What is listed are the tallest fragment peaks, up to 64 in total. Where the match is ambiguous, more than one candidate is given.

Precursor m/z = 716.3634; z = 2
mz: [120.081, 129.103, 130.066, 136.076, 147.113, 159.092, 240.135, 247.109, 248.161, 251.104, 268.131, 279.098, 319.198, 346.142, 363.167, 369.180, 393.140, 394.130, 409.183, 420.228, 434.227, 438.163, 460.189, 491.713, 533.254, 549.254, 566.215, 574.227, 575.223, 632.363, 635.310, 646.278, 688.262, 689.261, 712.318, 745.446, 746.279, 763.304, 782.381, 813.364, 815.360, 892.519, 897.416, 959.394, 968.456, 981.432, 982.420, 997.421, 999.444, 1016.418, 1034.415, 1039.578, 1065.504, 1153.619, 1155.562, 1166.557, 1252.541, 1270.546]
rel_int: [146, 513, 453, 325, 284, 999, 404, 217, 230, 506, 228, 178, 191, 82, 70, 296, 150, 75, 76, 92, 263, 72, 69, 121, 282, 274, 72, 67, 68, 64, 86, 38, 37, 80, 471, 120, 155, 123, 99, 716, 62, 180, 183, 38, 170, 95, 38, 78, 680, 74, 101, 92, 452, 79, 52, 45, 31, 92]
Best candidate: DYNFFIEEVKK - very strong, 99%
Mods: none | Molecular formula: C68H98N14O20 | Organism: Plasmodium falciparum | Stretches of unproven order: D1-Y2, E7-K10
Marked peaks:
y1	147.113
y5	632.363
y6	745.446
y7	892.519
y8	1039.578
y9	1153.619
b2	279.098
b3	393.140
y1-H2O	129.103
a2	251.104
immonium F	120.081
immonium Y	136.076

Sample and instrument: The sample was obtained from Plasmodium falciparum 3D7. Conditions of this sample: strain: 3D7. Peptides were produced with trypsin as the protease. Instrument: Q Exactive HF-X, HCD.